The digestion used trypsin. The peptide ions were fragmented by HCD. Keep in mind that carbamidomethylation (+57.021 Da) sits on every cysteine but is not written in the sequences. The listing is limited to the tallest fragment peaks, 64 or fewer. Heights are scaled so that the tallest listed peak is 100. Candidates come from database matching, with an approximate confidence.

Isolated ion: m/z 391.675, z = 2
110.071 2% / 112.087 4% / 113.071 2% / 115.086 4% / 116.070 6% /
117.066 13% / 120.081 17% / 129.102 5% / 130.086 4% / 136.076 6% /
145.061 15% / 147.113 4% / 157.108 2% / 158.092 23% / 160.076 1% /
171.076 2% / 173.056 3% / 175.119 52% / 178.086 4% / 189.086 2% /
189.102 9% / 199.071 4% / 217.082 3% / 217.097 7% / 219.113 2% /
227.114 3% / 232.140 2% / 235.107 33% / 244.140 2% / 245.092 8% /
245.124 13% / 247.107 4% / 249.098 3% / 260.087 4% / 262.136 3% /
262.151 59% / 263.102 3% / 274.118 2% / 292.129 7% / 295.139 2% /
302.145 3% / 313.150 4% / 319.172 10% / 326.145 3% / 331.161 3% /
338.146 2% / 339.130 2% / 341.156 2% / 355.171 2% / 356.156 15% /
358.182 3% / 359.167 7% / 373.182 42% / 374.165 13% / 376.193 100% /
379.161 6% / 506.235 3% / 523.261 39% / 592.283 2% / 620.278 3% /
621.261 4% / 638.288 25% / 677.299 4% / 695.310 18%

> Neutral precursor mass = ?
In daltons, 781.335, from (m/z − 1.00728) × 2.

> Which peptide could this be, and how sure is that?
- SGN[+0.9840]FGGSR | 99%

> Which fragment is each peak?
175.119 → y1
262.151 → y2
319.172 → y3
376.193 → y4
523.261 → y5
262.136 → y5(2+)
638.288 → y6
695.310 → y7
145.061 → b2
260.087 → b3
157.108 → y1-H2O
158.092 → y1-NH3
244.140 → y2-H2O
245.124 → y2-NH3
302.145 → y3-NH3
358.182 → y4-H2O
359.167 → y4-NH3
506.235 → y5-NH3
620.278 → y6-H2O
621.261 → y6-NH3
677.299 → y7-H2O
117.066 → a2
173.056 → int(GN[+0.9840])
235.107 → int(N[+0.9840]F-CO)
263.102 → int(N[+0.9840]F)
112.087 → immonium R-NH3
120.081 → immonium F

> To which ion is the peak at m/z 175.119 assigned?
The peak at m/z 175.119 belongs to y1, i.e. the last residue (R), charge 1+.

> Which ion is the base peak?
The signal at m/z 376.193 corresponds to y4, namely the last 4 residues (GGSR), charge 1+.